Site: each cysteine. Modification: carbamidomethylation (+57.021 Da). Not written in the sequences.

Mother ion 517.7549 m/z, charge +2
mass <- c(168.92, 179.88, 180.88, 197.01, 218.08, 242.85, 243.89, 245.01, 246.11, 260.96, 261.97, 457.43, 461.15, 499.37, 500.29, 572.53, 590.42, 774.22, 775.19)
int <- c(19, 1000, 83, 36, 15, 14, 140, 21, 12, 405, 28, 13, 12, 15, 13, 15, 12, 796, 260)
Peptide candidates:
1) LM[Oxidation]PSEQWK, 90%
Formula: C46H71N11O14S
Precursor mass error: +4.8 ppm
Explained intensity: 55%
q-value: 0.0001
From protein: Xanthine-guanine phosphoribosyltransferase (gpt, P0A9M6)
Neutral mass: 1033.495 Da
Residues whose order the peaks leave open: L1-M2, P3-E5, Q6-K8
Ion assignments: 243.89: b2-NH3, 260.96: b2, 461.15: y3, 774.22: y6, 775.19: y6 iso1

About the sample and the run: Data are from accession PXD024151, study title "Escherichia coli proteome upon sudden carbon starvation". The specimen is from Escherichia coli. Proteins were digested with trypsin. Mass spectrometer LTQ Orbitrap Elite, fragmentation CID. Expect fragment mass errors of up to 0.5 m/z.